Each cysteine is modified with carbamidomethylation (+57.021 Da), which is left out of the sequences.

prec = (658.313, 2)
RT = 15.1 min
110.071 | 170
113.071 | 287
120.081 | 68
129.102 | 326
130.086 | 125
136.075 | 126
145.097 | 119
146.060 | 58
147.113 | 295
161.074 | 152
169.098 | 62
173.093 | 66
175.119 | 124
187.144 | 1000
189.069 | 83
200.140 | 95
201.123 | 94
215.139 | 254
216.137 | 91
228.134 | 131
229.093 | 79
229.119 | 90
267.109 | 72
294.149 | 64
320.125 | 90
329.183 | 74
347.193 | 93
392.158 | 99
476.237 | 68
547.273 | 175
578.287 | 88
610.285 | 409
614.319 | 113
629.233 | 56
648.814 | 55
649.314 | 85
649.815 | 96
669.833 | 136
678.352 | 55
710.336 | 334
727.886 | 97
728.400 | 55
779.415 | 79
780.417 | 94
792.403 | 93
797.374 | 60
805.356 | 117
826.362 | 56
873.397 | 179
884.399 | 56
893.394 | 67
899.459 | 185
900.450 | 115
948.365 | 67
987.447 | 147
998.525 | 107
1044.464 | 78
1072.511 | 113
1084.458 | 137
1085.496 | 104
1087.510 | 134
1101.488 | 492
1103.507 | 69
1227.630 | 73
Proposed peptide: TLNNYYAEAEK 0.99
Theoretical neutral mass: 1314.6092 Da
Bonds covered: 8 of 10
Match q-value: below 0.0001
Order taken from the database: T1-L2, A9-E10
Peak labels: a_2 at 187.144; y_9 at 1101.488; y_6 at 710.336; y_1-H2O at 129.102; y_1 at 147.113; b_2 at 215.139; y_7 at 873.397; y_5 at 547.273; y_8 at 987.447; y_9-NH3 at 1084.458; int LN at 228.134; Y immonium at 136.075; y_1-NH3 at 130.086; int NNY at 392.158; precursor-H2O²⁺ isotope at 649.815; int LN-CO at 200.140; y_3 at 347.193; precursor-H2O²⁺ at 649.314; int NN at 229.093; b_3 at 329.183; y_4 at 476.237

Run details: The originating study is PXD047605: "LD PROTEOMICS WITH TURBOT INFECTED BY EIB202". Taxon: Scophthalmus maximus. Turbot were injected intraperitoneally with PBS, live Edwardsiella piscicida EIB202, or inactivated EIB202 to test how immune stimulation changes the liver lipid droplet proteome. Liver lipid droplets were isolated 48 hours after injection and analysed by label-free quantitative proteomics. Liver homogenised in sucrose buffer, lipid droplets purified by ultracentrifugation and washing, proteins extracted; 4D label-free LC-MS/MS on Q Exactive HF. Conditions of this sample: material: liver lipid droplets; time: 48 hours post-injection; treatment: PBS injection (control). Protein digestion was performed with trypsin. Spectra from Q Exactive HF, fragmentation method HCD.